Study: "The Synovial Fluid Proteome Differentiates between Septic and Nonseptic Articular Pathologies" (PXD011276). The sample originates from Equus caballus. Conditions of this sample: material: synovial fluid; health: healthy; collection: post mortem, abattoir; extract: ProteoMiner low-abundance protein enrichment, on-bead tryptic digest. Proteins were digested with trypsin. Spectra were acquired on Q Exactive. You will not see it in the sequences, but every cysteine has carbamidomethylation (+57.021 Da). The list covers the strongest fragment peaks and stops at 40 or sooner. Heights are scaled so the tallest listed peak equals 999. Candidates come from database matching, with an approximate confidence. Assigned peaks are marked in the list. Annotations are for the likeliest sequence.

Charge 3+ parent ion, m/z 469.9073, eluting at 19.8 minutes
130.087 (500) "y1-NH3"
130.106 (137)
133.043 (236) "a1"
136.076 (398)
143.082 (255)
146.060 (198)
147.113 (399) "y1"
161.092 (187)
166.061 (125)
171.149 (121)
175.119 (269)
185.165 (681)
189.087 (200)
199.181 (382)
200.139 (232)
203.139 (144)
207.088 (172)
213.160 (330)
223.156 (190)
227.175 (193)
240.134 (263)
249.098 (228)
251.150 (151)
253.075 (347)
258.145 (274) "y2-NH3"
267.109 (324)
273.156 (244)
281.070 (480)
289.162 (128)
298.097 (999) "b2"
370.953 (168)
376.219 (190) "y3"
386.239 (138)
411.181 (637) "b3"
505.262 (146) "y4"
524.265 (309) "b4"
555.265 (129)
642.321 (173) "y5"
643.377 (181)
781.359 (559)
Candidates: {"CHLLIEHETQK": 0.99}
Modifications: only the fixed ones; Molecular formula: C60H98N18O19S; Calculated mass: 1406.6976 Da; Share of listed intensity explained: 34%; Bond coverage: 7 of 10; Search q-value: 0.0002; Source protein: non-specific serine/threonine protein kinase (STK10, F6YHJ7); Protein positions: 1100-1110; Organism: Equus caballus; Measured neutral mass: 1406.700 Da